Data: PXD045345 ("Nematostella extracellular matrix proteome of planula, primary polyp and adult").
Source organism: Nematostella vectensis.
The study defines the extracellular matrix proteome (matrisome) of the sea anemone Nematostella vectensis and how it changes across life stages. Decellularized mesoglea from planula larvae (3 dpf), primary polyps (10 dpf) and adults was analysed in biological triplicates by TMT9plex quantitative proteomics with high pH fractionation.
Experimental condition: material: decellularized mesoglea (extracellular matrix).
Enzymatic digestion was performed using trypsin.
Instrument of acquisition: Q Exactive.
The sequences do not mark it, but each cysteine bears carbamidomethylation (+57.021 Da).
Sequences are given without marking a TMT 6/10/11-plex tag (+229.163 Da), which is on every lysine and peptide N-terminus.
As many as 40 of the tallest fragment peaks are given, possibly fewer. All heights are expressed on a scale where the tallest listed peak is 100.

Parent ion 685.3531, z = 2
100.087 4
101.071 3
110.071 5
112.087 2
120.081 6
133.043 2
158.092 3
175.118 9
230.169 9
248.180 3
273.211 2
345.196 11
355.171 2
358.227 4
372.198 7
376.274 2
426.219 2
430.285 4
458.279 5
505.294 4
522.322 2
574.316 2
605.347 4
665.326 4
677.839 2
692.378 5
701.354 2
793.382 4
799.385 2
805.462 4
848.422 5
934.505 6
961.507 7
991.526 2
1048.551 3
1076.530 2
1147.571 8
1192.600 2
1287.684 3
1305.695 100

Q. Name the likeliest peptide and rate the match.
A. DLFSLEGGM(ox)R (99%)

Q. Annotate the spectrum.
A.
imm R-NH3: 112.09
imm F: 120.08
y1-NH3: 158.09
y1: 175.12
whole tag: 230.17
b1: 345.20
y4-CH4SO: 372.20
a2: 430.29
b2: 458.28
b3: 605.35
b4: 692.38
y7-CH4SO: 701.35
b5: 805.46
y8-CH4SO: 848.42
b6: 934.51
y9-CH4SO: 961.51
b7: 991.53
b8: 1048.55